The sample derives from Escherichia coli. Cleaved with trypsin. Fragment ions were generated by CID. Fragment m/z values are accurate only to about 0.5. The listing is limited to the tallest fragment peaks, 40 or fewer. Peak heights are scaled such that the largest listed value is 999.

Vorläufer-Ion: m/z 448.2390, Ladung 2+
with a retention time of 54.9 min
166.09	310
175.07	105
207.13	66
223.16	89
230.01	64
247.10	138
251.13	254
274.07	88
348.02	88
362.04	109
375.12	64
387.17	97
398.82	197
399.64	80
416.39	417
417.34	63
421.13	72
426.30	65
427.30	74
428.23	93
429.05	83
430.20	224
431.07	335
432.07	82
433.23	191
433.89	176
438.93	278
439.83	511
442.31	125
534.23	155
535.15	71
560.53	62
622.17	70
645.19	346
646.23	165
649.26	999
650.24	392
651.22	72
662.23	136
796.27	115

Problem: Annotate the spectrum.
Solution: 175.07 -> y1 +R; 274.07 -> y2 +V; 387.17 -> y3 +L; 534.23 -> y4 +F; 649.26 -> y5 +D; 796.27 -> y6 +M(+15.99); 398.82 -> y6++; 247.10 -> b2 +VM(+15.99); 362.04 -> b3 +D; 622.17 -> b5 +FL; 230.01 -> b2-NH3; 535.15 -> y4 isotope; 650.24 -> y5 isotope

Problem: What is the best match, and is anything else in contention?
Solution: VM(+15.99)DFLVR
Assignment confidence: 99%

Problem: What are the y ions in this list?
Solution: y1, y2, y3, y4, y5 and y6.